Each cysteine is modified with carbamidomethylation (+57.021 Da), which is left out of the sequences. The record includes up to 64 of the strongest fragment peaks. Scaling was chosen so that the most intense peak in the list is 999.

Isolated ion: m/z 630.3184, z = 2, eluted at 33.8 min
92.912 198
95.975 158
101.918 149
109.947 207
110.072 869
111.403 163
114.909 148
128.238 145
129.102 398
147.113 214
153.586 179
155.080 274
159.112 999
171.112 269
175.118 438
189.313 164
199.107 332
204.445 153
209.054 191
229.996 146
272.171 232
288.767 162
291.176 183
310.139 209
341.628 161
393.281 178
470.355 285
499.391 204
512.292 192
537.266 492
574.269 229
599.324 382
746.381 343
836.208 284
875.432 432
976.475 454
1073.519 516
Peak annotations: immonium H (110.072); a2 (159.112); internal-PT-CO (171.112); y1 (175.118); internal-PT (199.107); y4 (512.292); y9++ (537.266); y5 (599.324); y6 (746.381); y7 (875.432); y8 (976.475); y9 (1073.519)
Interpretation: SVPTEFSHISR
Probability correct: 0.99
PTMs: none
Molecular formula: C55H86N16O18
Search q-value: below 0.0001
Species: Nitrospira moscoviensis
Neutral mass: 1258.622 Da
Stretches of unproven order: S1-V2, H8-S10

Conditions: The sample is from Nitrospira moscoviensis. Sample conditions: run type: fraction series; strain: M-1; genome: NZ_CP011801.1; material: cells; medium: NOB mineral salts medium with nitrite; setting: membrane bioreactor, steady state; extract: soluble protein fraction, high pH reversed-phase fractionated; fraction: high pH fraction 8. The peptides come from proteins digested with trypsin. The measurements were made on Q Exactive.